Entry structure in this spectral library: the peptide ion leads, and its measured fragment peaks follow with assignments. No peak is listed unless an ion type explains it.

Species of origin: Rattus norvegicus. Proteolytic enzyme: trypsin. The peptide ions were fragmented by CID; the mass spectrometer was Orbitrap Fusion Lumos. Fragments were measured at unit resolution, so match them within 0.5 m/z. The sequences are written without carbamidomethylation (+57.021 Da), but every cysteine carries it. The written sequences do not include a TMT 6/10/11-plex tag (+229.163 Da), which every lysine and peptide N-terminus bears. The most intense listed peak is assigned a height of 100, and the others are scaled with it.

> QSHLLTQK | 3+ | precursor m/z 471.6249
291.71	32	b3^2+
348.29	89	b4^2+
376.27	20	y1
377.31	2	y1 M+1
404.84	65	b5^2+
445.35	4	b2
446.33	26	b6-18^2+
455.38	17	b6^2+
465.70	100	parent-18^3+
504.36	28	y2
505.47	6	y2 M+1
519.40	11	b7^2+
582.31	30	b3
583.29	6	b3 M+1
605.38	65	y3
606.31	8	y3 M+1
695.33	9	b4
718.45	24	y4
719.38	4	y4 M+1
808.44	3	b5
Probability: 99%

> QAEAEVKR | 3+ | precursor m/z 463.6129
175.13	9	y1
316.29	51	y3^2+
358.18	8	b1
416.37	100	y5^2+
457.67	21	parent-18^3+
515.33	9	y2-17
516.48	17	y7^2+
530.27	4	a3
558.24	51	b3
559.22	9	b3 M+1
607.90	48	b7^2+
614.40	5	y3-17
629.30	11	b4
630.31	3	b4 M+1
631.41	4	y3
758.37	22	b5
759.37	4	b5 M+1
Probability: 99%

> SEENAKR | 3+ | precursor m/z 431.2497
175.10	9	y1
345.15	16	b4^2+
359.26	30	y4^2+
423.87	17	y5^2+
425.12	100	parent-18^3+
446.20	9	b2
447.35	2	b2 M+1
559.40	36	b6^2+
575.25	12	b3
Probability: 90%

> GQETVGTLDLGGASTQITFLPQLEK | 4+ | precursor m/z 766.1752
376.26	22	y1
422.47	100	y5^2+
479.16	32	y6^2+
505.33	31	y2
506.28	14	y2 M+1
618.49	16	y3
645.25	13	b4
651.09	33	b11^2+
679.38	15	b12^2+
715.17	44	b13^2+
744.56	22	b5
817.75	19	y12^2+
843.53	46	y5
881.61	33	y14^2+
910.33	30	y15^2+
1044.90	60	b19-18^2+
1110.56	77	b20^2+
Probability: 99%

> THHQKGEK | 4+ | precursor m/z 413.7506
303.31	12	b3^2+ or a1
331.23	3	b1
364.36	14	b5^3+
367.29	17	b4^2+
376.28	4	y1
377.43	1	y1 M+1
395.68	100	y6^3+
440.28	4	a2
460.42	49	y4^2+
468.28	42	b2
469.25	7	b2 M+1
515.65	21	y5-18^2+ or y5-17^2+
524.49	40	y5^2+
562.30	8	y3
563.28	1	y3 M+1
605.33	5	b3
Probability: 99%